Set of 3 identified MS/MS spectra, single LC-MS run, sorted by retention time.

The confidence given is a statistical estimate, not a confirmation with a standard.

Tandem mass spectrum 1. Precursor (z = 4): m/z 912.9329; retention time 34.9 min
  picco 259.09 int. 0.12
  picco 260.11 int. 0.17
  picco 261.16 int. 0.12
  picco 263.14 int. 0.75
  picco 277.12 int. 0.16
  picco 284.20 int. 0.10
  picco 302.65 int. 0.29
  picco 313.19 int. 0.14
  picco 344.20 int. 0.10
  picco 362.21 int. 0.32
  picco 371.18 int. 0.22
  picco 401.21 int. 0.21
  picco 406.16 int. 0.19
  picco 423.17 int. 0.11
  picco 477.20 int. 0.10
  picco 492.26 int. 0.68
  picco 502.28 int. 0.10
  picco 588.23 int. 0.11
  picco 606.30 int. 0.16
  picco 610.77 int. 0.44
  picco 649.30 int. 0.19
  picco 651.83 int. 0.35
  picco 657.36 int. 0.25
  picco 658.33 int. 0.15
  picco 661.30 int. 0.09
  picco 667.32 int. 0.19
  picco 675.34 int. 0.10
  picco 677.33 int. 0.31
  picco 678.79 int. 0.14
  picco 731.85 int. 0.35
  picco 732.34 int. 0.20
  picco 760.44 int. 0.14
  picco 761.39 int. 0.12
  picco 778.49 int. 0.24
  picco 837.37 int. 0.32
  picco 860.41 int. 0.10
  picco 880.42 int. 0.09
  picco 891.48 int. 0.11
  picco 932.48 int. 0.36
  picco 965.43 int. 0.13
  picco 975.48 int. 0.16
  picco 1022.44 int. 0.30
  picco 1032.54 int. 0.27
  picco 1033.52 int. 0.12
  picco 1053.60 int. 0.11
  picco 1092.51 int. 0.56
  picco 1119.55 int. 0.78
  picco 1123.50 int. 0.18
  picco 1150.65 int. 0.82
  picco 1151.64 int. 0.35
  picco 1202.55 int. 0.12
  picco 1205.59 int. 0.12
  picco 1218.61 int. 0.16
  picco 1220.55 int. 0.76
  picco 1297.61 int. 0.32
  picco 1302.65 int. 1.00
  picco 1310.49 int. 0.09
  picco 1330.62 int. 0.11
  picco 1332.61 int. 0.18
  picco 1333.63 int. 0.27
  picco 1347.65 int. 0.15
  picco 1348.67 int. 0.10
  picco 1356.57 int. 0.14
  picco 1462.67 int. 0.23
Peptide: LVYSSSC(+57.02)TVYGDPSKLPLTEETPTGQC(+57.02)ANPYGR isolated at M+1 (prob. 90%)
Explained peaks:
  picco 259.09 int. 0.12 <?>
  picco 260.11 int. 0.17 <?>
  picco 261.16 int. 0.12 <?>
  picco 263.14 int. 0.75 <?>
  picco 277.12 int. 0.16 <?>
  picco 284.20 int. 0.10 <?>
  picco 302.65 int. 0.29 <?>
  picco 313.19 int. 0.14 <internal PSK>
  picco 344.20 int. 0.10 <?>
  picco 362.21 int. 0.32 <?>
  picco 371.18 int. 0.22 <?>
  picco 401.21 int. 0.21 <?>
  picco 406.16 int. 0.19 <?>
  picco 423.17 int. 0.11 <?>
  picco 477.20 int. 0.10 <?>
  picco 492.26 int. 0.68 <y4+>
  picco 502.28 int. 0.10 <?>
  picco 588.23 int. 0.11 <?>
  picco 606.30 int. 0.16 <y5+>
  picco 610.77 int. 0.44 <y11++>
  picco 649.30 int. 0.19 <?>
  picco 651.83 int. 0.35 <?>
  picco 657.36 int. 0.25 <?>
  picco 658.33 int. 0.15 <?>
  picco 661.30 int. 0.09 <y12++>
  picco 667.32 int. 0.19 <?>
  picco 675.34 int. 0.10 <?>
  picco 677.33 int. 0.31 <y6+>
  picco 678.79 int. 0.14 <?>
  picco 731.85 int. 0.35 <?>
  picco 732.34 int. 0.20 <?>
  picco 760.44 int. 0.14 <?>
  picco 761.39 int. 0.12 <?>
  picco 778.49 int. 0.24 <?>
  picco 837.37 int. 0.32 <y7+>
  picco 860.41 int. 0.10 <?>
  picco 880.42 int. 0.09 <?>
  picco 891.48 int. 0.11 <?>
  picco 932.48 int. 0.36 <?>
  picco 965.43 int. 0.13 <y8+>
  picco 975.48 int. 0.16 <b18-H2O++>
  picco 1022.44 int. 0.30 <y9+>
  picco 1032.54 int. 0.27 <?>
  picco 1033.52 int. 0.12 <?>
  picco 1053.60 int. 0.11 <?>
  picco 1092.51 int. 0.56 <?>
  picco 1119.55 int. 0.78 <?>
  picco 1123.50 int. 0.18 <y10+>
  picco 1150.65 int. 0.82 <?>
  picco 1151.64 int. 0.35 <?>
  picco 1202.55 int. 0.12 <y11-H2O+>
  picco 1205.59 int. 0.12 <b22-H2O++>
  picco 1218.61 int. 0.16 <?>
  picco 1220.55 int. 0.76 <y11+>
  picco 1297.61 int. 0.32 <?>
  picco 1302.65 int. 1.00 <?>
  picco 1310.49 int. 0.09 <?>
  picco 1330.62 int. 0.11 <?>
  picco 1332.61 int. 0.18 <?>
  picco 1333.63 int. 0.27 <b25-NH3++>
  picco 1347.65 int. 0.15 <?>
  picco 1348.67 int. 0.10 <?>
  picco 1356.57 int. 0.14 <?>
  picco 1462.67 int. 0.23 <?>

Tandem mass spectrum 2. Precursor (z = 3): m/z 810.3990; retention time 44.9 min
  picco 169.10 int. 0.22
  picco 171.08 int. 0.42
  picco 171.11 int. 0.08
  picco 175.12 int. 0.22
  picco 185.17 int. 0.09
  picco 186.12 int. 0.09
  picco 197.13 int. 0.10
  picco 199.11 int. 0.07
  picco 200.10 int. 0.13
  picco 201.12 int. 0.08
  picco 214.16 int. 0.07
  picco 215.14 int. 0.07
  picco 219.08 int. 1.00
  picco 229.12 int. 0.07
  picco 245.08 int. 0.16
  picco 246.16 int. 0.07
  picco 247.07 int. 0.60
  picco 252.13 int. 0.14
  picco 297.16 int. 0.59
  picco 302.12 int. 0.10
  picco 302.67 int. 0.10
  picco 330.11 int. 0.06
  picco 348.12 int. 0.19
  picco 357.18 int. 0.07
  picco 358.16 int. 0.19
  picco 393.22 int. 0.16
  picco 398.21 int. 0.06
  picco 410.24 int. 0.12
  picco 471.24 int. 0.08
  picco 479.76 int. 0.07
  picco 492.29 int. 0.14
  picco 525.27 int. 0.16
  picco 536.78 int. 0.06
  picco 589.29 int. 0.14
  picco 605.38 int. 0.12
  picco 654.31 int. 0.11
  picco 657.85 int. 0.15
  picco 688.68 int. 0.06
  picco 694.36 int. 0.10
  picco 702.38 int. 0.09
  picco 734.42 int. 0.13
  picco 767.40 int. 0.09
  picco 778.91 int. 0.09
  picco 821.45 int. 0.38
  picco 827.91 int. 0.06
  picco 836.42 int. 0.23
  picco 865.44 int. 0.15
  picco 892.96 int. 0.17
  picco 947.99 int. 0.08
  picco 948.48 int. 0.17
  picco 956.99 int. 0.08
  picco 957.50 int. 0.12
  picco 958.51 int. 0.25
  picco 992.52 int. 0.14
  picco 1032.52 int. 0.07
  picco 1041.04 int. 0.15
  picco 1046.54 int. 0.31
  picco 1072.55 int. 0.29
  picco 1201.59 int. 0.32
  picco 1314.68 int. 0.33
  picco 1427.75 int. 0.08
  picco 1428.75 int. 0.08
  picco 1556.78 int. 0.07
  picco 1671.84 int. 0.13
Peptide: DMTPAQIDEILENHSEIVFAR isolated at M+1 (prob. 99%)
Explained peaks:
  picco 169.10 int. 0.22 <internal PA>
  picco 171.08 int. 0.42 <?>
  picco 171.11 int. 0.08 <internal TP-CO>
  picco 175.12 int. 0.22 <y1+>
  picco 185.17 int. 0.09 <?>
  picco 186.12 int. 0.09 <?>
  picco 197.13 int. 0.10 <?>
  picco 199.11 int. 0.07 <internal TP>
  picco 200.10 int. 0.13 <internal AQ>
  picco 201.12 int. 0.08 <internal ID-CO>
  picco 214.16 int. 0.07 <?>
  picco 215.14 int. 0.07 <?>
  picco 219.08 int. 1.00 <a2+>
  picco 229.12 int. 0.07 <internal ID>
  picco 245.08 int. 0.16 <internal DE>
  picco 246.16 int. 0.07 <y2+>
  picco 247.07 int. 0.60 <b2+>
  picco 252.13 int. 0.14 <?>
  picco 297.16 int. 0.59 <internal PAQ>
  picco 302.12 int. 0.10 <?>
  picco 302.67 int. 0.10 <?>
  picco 330.11 int. 0.06 <b3-H2O+>
  picco 348.12 int. 0.19 <b3+>
  picco 357.18 int. 0.07 <internal QID>
  picco 358.16 int. 0.19 <internal IDE>
  picco 393.22 int. 0.16 <y3+>
  picco 398.21 int. 0.06 <?>
  picco 410.24 int. 0.12 <internal PAQI>
  picco 471.24 int. 0.08 <y8-NH3++>
  picco 479.76 int. 0.07 <y8++>
  picco 492.29 int. 0.14 <y4+>
  picco 525.27 int. 0.16 <internal PAQID>
  picco 536.78 int. 0.06 <y9++>
  picco 589.29 int. 0.14 <?>
  picco 605.38 int. 0.12 <y5+>
  picco 654.31 int. 0.11 <internal PAQIDE>
  picco 657.85 int. 0.15 <y11++>
  picco 688.68 int. 0.06 <?>
  picco 694.36 int. 0.10 <y18+++>
  picco 702.38 int. 0.09 <?>
  picco 734.42 int. 0.13 <y6+>
  picco 767.40 int. 0.09 <?>
  picco 778.91 int. 0.09 <y13++>
  picco 821.45 int. 0.38 <y7+>
  picco 827.91 int. 0.06 <y14-NH3++>
  picco 836.42 int. 0.23 <y14++>
  picco 865.44 int. 0.15 <?>
  picco 892.96 int. 0.17 <y15++>
  picco 947.99 int. 0.08 <y16-H2O++>
  picco 948.48 int. 0.17 <y16-NH3++>
  picco 956.99 int. 0.08 <y16++>
  picco 957.50 int. 0.12 <y16++ iso1>
  picco 958.51 int. 0.25 <y8+>
  picco 992.52 int. 0.14 <y17++>
  picco 1032.52 int. 0.07 <y18-NH3++>
  picco 1041.04 int. 0.15 <y18++>
  picco 1046.54 int. 0.31 <?>
  picco 1072.55 int. 0.29 <y9+>
  picco 1201.59 int. 0.32 <y10+>
  picco 1314.68 int. 0.33 <y11+>
  picco 1427.75 int. 0.08 <?>
  picco 1428.75 int. 0.08 <?>
  picco 1556.78 int. 0.07 <?>
  picco 1671.84 int. 0.13 <y14+>

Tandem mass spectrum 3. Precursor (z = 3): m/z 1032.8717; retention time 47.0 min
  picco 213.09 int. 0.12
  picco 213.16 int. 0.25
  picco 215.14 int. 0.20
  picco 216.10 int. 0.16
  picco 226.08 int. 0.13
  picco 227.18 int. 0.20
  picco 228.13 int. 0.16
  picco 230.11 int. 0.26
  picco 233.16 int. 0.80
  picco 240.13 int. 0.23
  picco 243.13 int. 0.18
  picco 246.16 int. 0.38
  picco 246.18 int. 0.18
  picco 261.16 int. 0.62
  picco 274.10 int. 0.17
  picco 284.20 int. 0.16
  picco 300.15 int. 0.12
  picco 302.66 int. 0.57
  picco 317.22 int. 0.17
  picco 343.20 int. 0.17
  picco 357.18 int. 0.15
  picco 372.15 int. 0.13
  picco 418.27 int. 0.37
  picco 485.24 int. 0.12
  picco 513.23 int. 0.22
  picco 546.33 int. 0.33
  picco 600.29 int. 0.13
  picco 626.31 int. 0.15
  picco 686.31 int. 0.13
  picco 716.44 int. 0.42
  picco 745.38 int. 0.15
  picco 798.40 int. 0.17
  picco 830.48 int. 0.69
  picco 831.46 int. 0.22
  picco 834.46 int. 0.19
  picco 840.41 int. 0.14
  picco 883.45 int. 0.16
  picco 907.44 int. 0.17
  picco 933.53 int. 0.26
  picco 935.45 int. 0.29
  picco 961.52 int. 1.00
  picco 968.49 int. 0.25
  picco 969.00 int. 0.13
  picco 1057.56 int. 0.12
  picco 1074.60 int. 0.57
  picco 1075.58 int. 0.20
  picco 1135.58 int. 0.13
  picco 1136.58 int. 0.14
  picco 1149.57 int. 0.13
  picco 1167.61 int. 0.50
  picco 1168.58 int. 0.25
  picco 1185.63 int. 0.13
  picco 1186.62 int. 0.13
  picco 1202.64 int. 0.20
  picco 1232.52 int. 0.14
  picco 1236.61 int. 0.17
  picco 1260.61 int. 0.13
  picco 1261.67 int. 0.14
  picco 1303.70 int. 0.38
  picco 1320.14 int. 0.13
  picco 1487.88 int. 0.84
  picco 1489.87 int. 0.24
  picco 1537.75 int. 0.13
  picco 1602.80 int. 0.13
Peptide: FIINEQMKYPAASGELTQLMNGIQTAVK isolated at M+1 (prob. 99%)
Explained peaks:
  picco 213.09 int. 0.12 <?>
  picco 213.16 int. 0.25 <?>
  picco 215.14 int. 0.20 <internal LT>
  picco 216.10 int. 0.16 <internal ASG>
  picco 226.08 int. 0.13 <?>
  picco 227.18 int. 0.20 <internal II>
  picco 228.13 int. 0.16 <internal IN>
  picco 230.11 int. 0.26 <internal TQ>
  picco 233.16 int. 0.80 <a2+>
  picco 240.13 int. 0.23 <internal PAA>
  picco 243.13 int. 0.18 <internal EL>
  picco 246.16 int. 0.38 <?>
  picco 246.18 int. 0.18 <y2+>
  picco 261.16 int. 0.62 <b2+>
  picco 274.10 int. 0.17 <internal SGE>
  picco 284.20 int. 0.16 <?>
  picco 300.15 int. 0.12 <internal GEL>
  picco 302.66 int. 0.57 <?>
  picco 317.22 int. 0.17 <y3+>
  picco 343.20 int. 0.17 <internal LTQ>
  picco 357.18 int. 0.15 <internal INE>
  picco 372.15 int. 0.13 <?>
  picco 418.27 int. 0.37 <y4+>
  picco 485.24 int. 0.12 <internal INEQ>
  picco 513.23 int. 0.22 <internal PAASGE>
  picco 546.33 int. 0.33 <y5+>
  picco 600.29 int. 0.13 <b5-NH3+>
  picco 626.31 int. 0.15 <?>
  picco 686.31 int. 0.13 <?>
  picco 716.44 int. 0.42 <y7+>
  picco 745.38 int. 0.15 <b6+>
  picco 798.40 int. 0.17 <?>
  picco 830.48 int. 0.69 <y8+>
  picco 831.46 int. 0.22 <?>
  picco 834.46 int. 0.19 <?>
  picco 840.41 int. 0.14 <b15++>
  picco 883.45 int. 0.16 <?>
  picco 907.44 int. 0.17 <?>
  picco 933.53 int. 0.26 <?>
  picco 935.45 int. 0.29 <?>
  picco 961.52 int. 1.00 <y9+>
  picco 968.49 int. 0.25 <?>
  picco 969.00 int. 0.13 <?>
  picco 1057.56 int. 0.12 <y10-NH3+>
  picco 1074.60 int. 0.57 <y10+>
  picco 1075.58 int. 0.20 <?>
  picco 1135.58 int. 0.13 <?>
  picco 1136.58 int. 0.14 <?>
  picco 1149.57 int. 0.13 <b9-H2O+>
  picco 1167.61 int. 0.50 <b9+>
  picco 1168.58 int. 0.25 <?>
  picco 1185.63 int. 0.13 <y11-NH3+>
  picco 1186.62 int. 0.13 <?>
  picco 1202.64 int. 0.20 <y11+>
  picco 1232.52 int. 0.14 <?>
  picco 1236.61 int. 0.17 <?>
  picco 1260.61 int. 0.13 <?>
  picco 1261.67 int. 0.14 <?>
  picco 1303.70 int. 0.38 <y12+>
  picco 1320.14 int. 0.13 <?>
  picco 1487.88 int. 0.84 <?>
  picco 1489.87 int. 0.24 <?>
  picco 1537.75 int. 0.13 <?>
  picco 1602.80 int. 0.13 <?>

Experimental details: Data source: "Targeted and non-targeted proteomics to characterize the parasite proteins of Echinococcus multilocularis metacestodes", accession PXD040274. Species: Echinococcus multilocularis. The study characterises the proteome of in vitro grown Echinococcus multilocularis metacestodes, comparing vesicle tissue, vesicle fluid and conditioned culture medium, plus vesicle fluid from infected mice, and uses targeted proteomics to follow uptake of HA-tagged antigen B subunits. Protease for the digest: trypsin. Method used for fragmentation: HCD.